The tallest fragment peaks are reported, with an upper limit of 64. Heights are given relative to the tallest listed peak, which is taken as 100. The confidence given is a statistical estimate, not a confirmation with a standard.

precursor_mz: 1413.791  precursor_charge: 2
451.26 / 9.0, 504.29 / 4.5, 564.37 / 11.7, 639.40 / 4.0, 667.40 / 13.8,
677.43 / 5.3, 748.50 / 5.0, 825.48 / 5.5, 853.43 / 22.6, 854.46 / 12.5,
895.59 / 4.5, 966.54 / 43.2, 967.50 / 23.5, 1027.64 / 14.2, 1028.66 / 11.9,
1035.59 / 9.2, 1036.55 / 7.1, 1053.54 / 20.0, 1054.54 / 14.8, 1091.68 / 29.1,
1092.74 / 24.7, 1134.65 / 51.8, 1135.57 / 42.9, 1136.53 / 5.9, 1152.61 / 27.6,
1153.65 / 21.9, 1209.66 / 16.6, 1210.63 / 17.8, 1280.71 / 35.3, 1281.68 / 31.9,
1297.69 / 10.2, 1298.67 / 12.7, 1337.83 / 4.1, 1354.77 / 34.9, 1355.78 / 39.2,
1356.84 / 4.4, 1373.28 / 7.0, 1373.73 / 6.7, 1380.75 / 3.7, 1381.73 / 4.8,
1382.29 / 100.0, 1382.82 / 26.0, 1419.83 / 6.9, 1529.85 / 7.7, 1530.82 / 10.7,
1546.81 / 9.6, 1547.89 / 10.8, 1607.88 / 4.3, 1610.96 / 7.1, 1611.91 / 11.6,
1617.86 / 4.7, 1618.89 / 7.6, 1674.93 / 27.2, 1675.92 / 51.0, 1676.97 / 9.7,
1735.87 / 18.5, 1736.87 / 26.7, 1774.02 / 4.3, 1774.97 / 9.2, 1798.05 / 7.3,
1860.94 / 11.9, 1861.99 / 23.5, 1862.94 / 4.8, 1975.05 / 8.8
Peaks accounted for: 451.26 = y1, 564.37 = y2, 677.43 = y3, 748.50 = y4, 895.59 = y5, 1091.68 = y7, 1546.81 = y11, 1617.86 = y12, 1674.93 = y13, 1774.02 = y14, 1860.94 = y15, 504.29 = b2, 667.40 = b3, 853.43 = b4, 966.54 = b5, 1053.54 = b6, 1152.61 = b7, 1209.66 = b8, 1280.71 = b9, 1735.87 = b13, 1529.85 = y11-NH3, 1035.59 = b6-H2O, 1134.65 = b7-H2O, 639.40 = a3, 825.48 = a4, 1380.75 = a10, 854.46 = b4 isotope, 967.50 = b5 isotope, 1054.54 = b6 isotope, 1092.74 = y7 isotope, 1135.57 = b7-H2O isotope, 1153.65 = b7 isotope, 1281.68 = b9 isotope, 1547.89 = y11 isotope
Proposed peptides: {"(+304.21)-AQYWLSVGAQPTEPVM(+15.99)AILK(+304.21)": "99%"}
Modified residues: a TMTpro tag on the N-terminus, oxidation on M16 and a TMTpro tag on K20 | Calculated mass: 2825.5647 Da | Bond coverage: 14 of 19 | Protein: Small ribosomal subunit protein bS16 (rpsP, A0A291QH74) | Species: Streptomyces formicae

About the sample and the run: Sampled organism(s): Streptomyces formicae. Experimental condition: material: whole-cell biomass; medium: SFM agar; time: 5 days growth. Cleaved with trypsin. The spectra come from Orbitrap Eclipse, and fragmentation was by CID. Fragment masses are of low resolution, good to about 0.5 m/z.